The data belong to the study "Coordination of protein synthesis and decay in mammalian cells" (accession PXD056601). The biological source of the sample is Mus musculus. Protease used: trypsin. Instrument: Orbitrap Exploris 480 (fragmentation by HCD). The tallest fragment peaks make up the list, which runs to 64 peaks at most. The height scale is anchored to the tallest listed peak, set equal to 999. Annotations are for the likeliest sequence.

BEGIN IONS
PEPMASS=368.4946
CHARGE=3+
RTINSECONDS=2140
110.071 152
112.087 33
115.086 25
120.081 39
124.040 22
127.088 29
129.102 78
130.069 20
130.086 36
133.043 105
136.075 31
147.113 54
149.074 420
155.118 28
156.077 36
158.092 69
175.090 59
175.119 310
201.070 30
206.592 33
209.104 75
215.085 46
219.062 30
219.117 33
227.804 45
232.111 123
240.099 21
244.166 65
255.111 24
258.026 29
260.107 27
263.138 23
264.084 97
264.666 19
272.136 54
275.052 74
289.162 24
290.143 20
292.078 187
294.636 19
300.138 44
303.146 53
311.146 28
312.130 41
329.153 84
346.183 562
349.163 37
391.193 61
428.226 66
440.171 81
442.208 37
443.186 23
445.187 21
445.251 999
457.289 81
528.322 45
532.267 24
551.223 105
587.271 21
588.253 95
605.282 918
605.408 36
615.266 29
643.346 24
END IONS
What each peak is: y1 +R at 175.12, y2 +D at 290.14, y3 +T at 391.19, y4 +C(+57.02) at 551.22, b2 +AH at 209.10, b4 +C(+57.02)A at 440.17, y1-NH3 at 158.09, y2-H2O at 272.14, imm(H) at 110.07, imm(R-NH3) at 112.09, imm(C(cam)) at 133.04
Matches:
1. AHC(+57.02)AIC(+57.02)TDR (confident, 99%)
Modified residues: carbamidomethylation on C3 and carbamidomethylation on C6 | Molecular formula: C42H70N16O15S2 | Theoretical neutral mass: 1102.4648 Da | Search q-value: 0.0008 | Source protein: Protein kinase C iota type (Prkci, Q62074) | Position in protein: 152-160 | Neutral mass: 1102.462 Da